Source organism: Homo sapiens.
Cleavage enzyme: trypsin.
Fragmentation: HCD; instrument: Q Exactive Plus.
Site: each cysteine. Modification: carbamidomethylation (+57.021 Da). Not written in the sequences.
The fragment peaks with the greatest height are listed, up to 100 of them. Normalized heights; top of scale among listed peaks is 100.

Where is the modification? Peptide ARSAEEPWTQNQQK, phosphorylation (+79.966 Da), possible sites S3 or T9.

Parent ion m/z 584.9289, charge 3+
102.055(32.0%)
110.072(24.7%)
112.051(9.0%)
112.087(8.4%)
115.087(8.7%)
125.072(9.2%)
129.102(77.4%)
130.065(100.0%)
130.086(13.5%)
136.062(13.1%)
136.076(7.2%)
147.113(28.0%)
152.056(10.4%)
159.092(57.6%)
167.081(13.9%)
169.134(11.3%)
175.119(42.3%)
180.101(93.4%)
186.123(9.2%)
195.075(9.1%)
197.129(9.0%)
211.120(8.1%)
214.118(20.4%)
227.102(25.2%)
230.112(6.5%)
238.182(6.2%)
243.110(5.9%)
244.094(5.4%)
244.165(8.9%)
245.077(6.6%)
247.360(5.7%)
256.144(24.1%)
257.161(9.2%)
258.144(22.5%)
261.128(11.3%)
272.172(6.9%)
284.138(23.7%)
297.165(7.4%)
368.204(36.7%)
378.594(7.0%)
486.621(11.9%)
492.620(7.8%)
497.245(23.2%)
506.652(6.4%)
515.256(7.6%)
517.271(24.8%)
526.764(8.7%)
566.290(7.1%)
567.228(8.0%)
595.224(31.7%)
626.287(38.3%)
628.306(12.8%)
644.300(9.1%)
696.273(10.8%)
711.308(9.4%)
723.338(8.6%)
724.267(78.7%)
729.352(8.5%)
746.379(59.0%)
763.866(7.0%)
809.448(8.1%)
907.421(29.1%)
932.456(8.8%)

A fit to b(5) at 595.224, b(6) at 724.267 and y(6) at 746.379 is obtained with S3 and not with T9. Position of the modification: S3. Written out: ARS[Phospho]AEEPWTQNQQK.

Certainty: 99%
Fragment matches: 147.11 (y(1)) | 517.27 (y(4)) | 746.38 (y(6)) | 932.46 (y(7)) | 515.26 (y(8)^2+) | 644.30 (y(10)^2+) | 595.22 (b(5)) | 724.27 (b(6)) | 129.10 (y(1)-18) | 130.09 (y(1)-17) | 257.16 (y(2)-18) | 258.14 (y(2)-17) | 628.31 (y(5)-17) | 729.35 (y(6)-17) | 211.12 (b(2)-17) | 297.17 (b(3)-98) | 368.20 (b(4)-98) | 497.25 (b(5)-98) | 626.29 (b(6)-98) | 723.34 (b(7)-98) | 567.23 (a(5)) | 696.27 (a(6)) | 102.06 (imm. E) | 112.09 (imm. R-17) | 159.09 (imm. W)